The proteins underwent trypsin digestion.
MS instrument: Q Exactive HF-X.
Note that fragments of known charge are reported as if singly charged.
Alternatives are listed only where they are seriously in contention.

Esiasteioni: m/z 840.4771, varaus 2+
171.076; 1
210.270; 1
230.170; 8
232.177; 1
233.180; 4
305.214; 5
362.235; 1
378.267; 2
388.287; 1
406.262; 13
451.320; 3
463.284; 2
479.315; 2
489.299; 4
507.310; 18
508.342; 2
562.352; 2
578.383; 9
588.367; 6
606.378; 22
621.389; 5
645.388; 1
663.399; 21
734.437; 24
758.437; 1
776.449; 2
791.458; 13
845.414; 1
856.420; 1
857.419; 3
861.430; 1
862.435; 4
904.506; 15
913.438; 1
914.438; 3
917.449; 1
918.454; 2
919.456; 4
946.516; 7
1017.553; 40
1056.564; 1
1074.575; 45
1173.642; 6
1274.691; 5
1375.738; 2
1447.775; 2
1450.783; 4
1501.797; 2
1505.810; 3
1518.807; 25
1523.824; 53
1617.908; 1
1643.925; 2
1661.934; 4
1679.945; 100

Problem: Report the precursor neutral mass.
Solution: 1678.940 Da = 2 × (m/z − 1.00728).

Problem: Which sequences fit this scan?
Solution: (tmtpro)-TTVGP(ox)P(ox)GP(ox)P(ox)GK(tmtpro) (0.90)

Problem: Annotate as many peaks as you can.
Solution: precursor at 1679.945, y8 at 1074.575, y7 at 1017.553, y4 at 734.437, b3 at 606.378, b4 at 663.399, b2 at 507.310, y6 at 904.506, y5 at 791.458, b1 at 406.262, a3 at 578.383, b7 at 946.516, y9 at 1173.642, b3-H2O at 588.367, y10 at 1274.691, y3 at 621.389, whole tag at 305.214, b2-H2O at 489.299, y1 at 451.320, y2 at 508.342, a1 at 378.267, a2 at 479.315, b5 at 776.449, internal GP(ox) at 171.076, b5-H2O at 758.437, b4-H2O at 645.388

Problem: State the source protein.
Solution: Collagen alpha-6(IV) chain isoform X1 (COL4A6, A0A9F5IE85), residues 398 to 408.

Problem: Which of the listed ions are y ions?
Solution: y1, y2, y3, y4, y5, y6, y7, y8, y9 and y10.